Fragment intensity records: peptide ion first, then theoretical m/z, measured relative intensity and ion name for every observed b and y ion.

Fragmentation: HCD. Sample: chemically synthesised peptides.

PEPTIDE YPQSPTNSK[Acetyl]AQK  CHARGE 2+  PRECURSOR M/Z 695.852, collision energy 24
-----
147.113 : 50 y(1)
261.123 : 120 b(2)
275.171 : 40 y(2)
346.208 : 50 y(3)
389.182 : 130 b(3)
476.214 : 270 b(4)
501.764 : 10 y(9)²⁺
516.314 : 20 y(4)
558.770 : 20 b(10)²⁺
565.794 : 150 y(10)²⁺
603.346 : 50 y(5)
614.320 : 1000 y(11)²⁺
674.314 : 10 b(6)
717.389 : 30 y(6)
788.357 : 10 b(7)
818.437 : 30 y(7)
915.489 : 580 y(8)
1002.521 : 380 y(9)
1045.495 : 30 b(9)
1116.532 : 40 b(10)
1130.580 : 190 y(10)
1227.633 : 20 y(11)
1244.591 : 40 b(11)
-----

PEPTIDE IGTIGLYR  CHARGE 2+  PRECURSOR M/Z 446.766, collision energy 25
-----
171.113 : 160 b(2)
175.119 : 30 y(1)
272.160 : 170 b(3)
311.190 : 60 y(5)²⁺
338.182 : 60 y(2)
361.713 : 40 y(6)²⁺
385.245 : 10 b(4)
451.266 : 70 y(3)
508.288 : 1000 y(4)
621.372 : 310 y(5)
722.420 : 250 y(6)
779.441 : 640 y(7)
-----

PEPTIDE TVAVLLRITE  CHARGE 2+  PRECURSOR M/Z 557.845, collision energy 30
-----
148.060 : 90 y(1)
201.123 : 470 b(2)
249.108 : 80 y(2)
272.160 : 350 b(3)
371.229 : 70 b(4)
372.734 : 20 y(6)²⁺
518.293 : 90 y(4)
631.377 : 250 y(5)
744.461 : 500 y(6)
753.498 : 40 b(7)
843.530 : 290 y(7)
866.582 : 40 b(8)
914.567 : 1000 y(8)
967.630 : 20 b(9)
-----

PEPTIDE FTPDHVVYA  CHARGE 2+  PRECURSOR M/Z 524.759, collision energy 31
-----
249.123 : 680 b(2)
253.118 : 1000 y(2)
349.169 : 40 b(6)²⁺
400.701 : 120 y(7)²⁺
451.224 : 67 y(8)²⁺
588.314 : 107 y(5)
598.262 : 93 b(5)
697.330 : 347 b(6)
796.399 : 373 b(7)
800.394 : 667 y(7)
901.441 : 53 y(8)
-----

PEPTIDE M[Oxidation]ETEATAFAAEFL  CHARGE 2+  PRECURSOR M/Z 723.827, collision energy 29
-----
132.102 : 280 y(1)
277.085 : 110 b(2)
279.170 : 1000 y(2)
507.176 : 80 b(4)
550.287 : 40 y(5)
578.213 : 70 b(5)
679.260 : 120 b(6)
750.297 : 370 b(7)
897.366 : 300 b(8)
968.403 : 220 b(9)
1039.440 : 180 b(10)
1168.483 : 190 b(11)
-----

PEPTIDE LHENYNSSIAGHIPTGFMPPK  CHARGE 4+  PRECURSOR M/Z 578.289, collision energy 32
-----
147.113 : 50 y(1)
171.113 : 40 y(3)²⁺
244.166 : 210 y(2)
251.150 : 320 b(2)
329.153 : 10 b(5)²⁺
341.218 : 1000 y(3)
380.193 : 130 b(3)
386.175 : 60 b(6)²⁺
429.691 : 90 b(7)²⁺
437.728 : 200 y(8)²⁺
472.259 : 100 y(4)
494.236 : 240 b(4)
562.800 : 60 y(10)²⁺
591.310 : 70 y(11)²⁺
619.327 : 20 y(5)
626.829 : 300 y(12)²⁺
657.299 : 290 b(5)
662.307 : 40 b(12)²⁺
676.349 : 100 y(6)
683.371 : 180 y(13)²⁺
718.849 : 20 b(13)²⁺
726.887 : 120 y(14)²⁺
770.403 : 100 y(15)²⁺
771.342 : 150 b(6)
777.396 : 80 y(7)
827.424 : 20 y(16)²⁺
858.374 : 40 b(7)
874.449 : 780 y(8)
987.533 : 100 y(9)
1124.592 : 20 y(10)
1181.614 : 20 y(11)
1252.651 : 10 y(12)
-----

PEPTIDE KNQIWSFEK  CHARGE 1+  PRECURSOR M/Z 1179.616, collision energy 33
-----
147.113 : 60 y(1)
243.145 : 170 b(2)
276.155 : 110 y(2)
371.204 : 240 b(3)
423.224 : 210 y(3)
484.288 : 300 b(4)
510.256 : 410 y(4)
670.367 : 300 b(5)
696.335 : 1000 y(5)
757.399 : 210 b(6)
809.419 : 240 y(6)
904.468 : 170 b(7)
937.478 : 110 y(7)
1033.510 : 160 b(8)
1051.521 : 200 y(8)
-----

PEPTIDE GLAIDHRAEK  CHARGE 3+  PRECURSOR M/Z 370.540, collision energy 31
-----
147.113 : 320 y(1)
171.113 : 370 b(2)
242.150 : 100 b(3)
276.155 : 30 y(2)
320.680 : 760 y(5)²⁺
347.193 : 50 y(3)
378.193 : 490 y(6)²⁺
434.735 : 420 y(7)²⁺
470.261 : 1000 b(5)
503.294 : 150 y(4)
640.353 : 680 y(5)
755.379 : 660 y(6)
868.464 : 20 y(7)
-----

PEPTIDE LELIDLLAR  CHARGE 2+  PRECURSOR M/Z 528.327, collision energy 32
-----
175.119 : 70 y(1)
243.134 : 1000 b(2)
246.156 : 70 y(2)
356.218 : 220 b(3)
359.240 : 90 y(3)
472.324 : 260 y(4)
584.329 : 20 b(5)
587.351 : 690 y(5)
700.435 : 550 y(6)
813.519 : 990 y(7)
942.562 : 190 y(8)
-----

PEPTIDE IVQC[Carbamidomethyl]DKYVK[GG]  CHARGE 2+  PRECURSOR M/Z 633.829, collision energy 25
-----
213.160 : 390 b(2)
261.156 : 1000 y(1)
341.218 : 220 b(3)
360.224 : 190 y(2)
501.249 : 30 b(4)
523.287 : 90 y(3)
527.753 : 900 y(7)²⁺
577.287 : 510 y(8)²⁺
651.382 : 70 y(4)
744.371 : 40 b(6)
766.409 : 170 y(5)
907.434 : 220 b(7)
926.440 : 840 y(6)
1006.503 : 670 b(8)
1054.499 : 790 y(7)
1153.567 : 120 y(8)
-----

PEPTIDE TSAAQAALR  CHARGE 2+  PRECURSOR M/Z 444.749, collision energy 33
-----
175.119 : 360 y(1)
189.087 : 370 b(2)
260.124 : 170 b(3)
279.672 : 30 y(5)²⁺
288.203 : 90 y(2)
315.190 : 30 y(6)²⁺
331.161 : 60 b(4)
359.240 : 240 y(3)
430.277 : 740 y(4)
558.336 : 740 y(5)
629.373 : 940 y(6)
700.410 : 1000 y(7)
787.442 : 240 y(8)
-----

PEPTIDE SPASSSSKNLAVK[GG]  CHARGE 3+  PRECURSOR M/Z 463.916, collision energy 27
-----
131.081 : 20 y(1)²⁺
185.092 : 470 b(2)
216.134 : 50 y(3)²⁺
256.129 : 290 b(3)
261.156 : 1000 y(1)
343.161 : 110 b(4)
360.224 : 430 y(2)
366.680 : 20 b(8)²⁺
423.701 : 60 b(9)²⁺
430.193 : 60 b(5)
431.261 : 150 y(3)
480.243 : 130 b(10)²⁺
515.762 : 270 b(11)²⁺
517.225 : 30 b(6)
524.293 : 50 y(9)²⁺
544.345 : 40 y(4)
565.296 : 140 b(12)²⁺
567.809 : 70 y(10)²⁺
603.328 : 110 y(11)²⁺
604.257 : 30 b(7)
651.854 : 40 y(12)²⁺
658.388 : 30 y(5)
732.352 : 110 b(8)
846.395 : 150 b(9)
959.479 : 60 b(10)
1030.516 : 170 b(11)
1047.579 : 20 y(9)
1129.585 : 30 b(12)
-----

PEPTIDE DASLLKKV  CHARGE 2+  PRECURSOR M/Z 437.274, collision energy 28
-----
118.086 : 210 y(1)
187.071 : 980 b(2)
246.181 : 520 y(2)
274.103 : 480 b(3)
300.726 : 90 y(5)²⁺
344.242 : 1000 y(6)²⁺
374.276 : 420 y(3)
378.734 : 70 b(7)²⁺
379.760 : 660 y(7)²⁺
387.187 : 200 b(4)
487.360 : 570 y(4)
500.271 : 100 b(5)
600.444 : 350 y(5)
628.366 : 10 b(6)
687.476 : 840 y(6)
756.461 : 130 b(7)
758.513 : 20 y(7)
-----

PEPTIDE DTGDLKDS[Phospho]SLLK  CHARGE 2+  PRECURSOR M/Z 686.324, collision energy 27
-----
147.113 : 1000 y(1)
217.082 : 380 b(2)
260.197 : 260 y(2)
373.281 : 250 y(3)
389.130 : 680 b(4)
492.262 : 240 y(8)²⁺
502.214 : 330 b(5)
578.286 : 460 y(10)²⁺
627.311 : 150 y(5)
630.309 : 130 b(6)
742.338 : 310 y(6)
745.336 : 480 b(7)
870.433 : 360 y(7)
983.517 : 160 y(8)
1155.566 : 180 y(10)
1225.535 : 260 b(11)
-----